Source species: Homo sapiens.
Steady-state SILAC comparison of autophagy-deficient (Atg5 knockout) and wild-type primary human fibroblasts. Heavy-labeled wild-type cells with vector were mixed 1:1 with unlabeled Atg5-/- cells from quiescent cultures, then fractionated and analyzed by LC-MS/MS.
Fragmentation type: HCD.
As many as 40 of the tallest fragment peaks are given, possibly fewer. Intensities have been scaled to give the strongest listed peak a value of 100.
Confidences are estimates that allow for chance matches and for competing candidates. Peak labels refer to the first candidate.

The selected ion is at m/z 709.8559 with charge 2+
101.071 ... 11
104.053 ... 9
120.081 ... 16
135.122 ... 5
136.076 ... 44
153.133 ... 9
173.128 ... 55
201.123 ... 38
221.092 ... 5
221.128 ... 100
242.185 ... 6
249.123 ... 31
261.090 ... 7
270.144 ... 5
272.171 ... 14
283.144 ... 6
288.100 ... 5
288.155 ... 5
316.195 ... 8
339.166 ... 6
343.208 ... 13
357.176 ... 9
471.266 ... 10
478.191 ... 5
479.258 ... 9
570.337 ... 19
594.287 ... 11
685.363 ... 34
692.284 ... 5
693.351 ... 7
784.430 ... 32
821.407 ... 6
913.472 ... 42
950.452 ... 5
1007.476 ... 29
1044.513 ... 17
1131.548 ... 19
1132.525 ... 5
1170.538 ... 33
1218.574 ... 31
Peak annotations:
- 272.171: y2
- 343.208: y3
- 471.266: y4
- 570.337: y5
- 685.363: y6
- 784.430: y7
- 913.472: y8
- 1044.513: y9
- 1131.548: y10
- 1218.574: y11
- 201.123: b2
- 288.155: b3
- 270.144: b3-H2O
- 357.176: b4-H2O
- 173.128: a2
- 261.090: internal-ME
- 101.071: Q immonium
- 104.053: M immonium
Proposed peptide: SLSSMEVDVQAPR (very likely)
Modified residues: none
Theoretical neutral mass: 1417.6871 Da
Precursor error: +7.1 ppm
Matched intensity: 51%
Backbone bonds with an ion: 10 of 12
Species: Homo sapiens
Precursor neutral mass: 1417.697 Da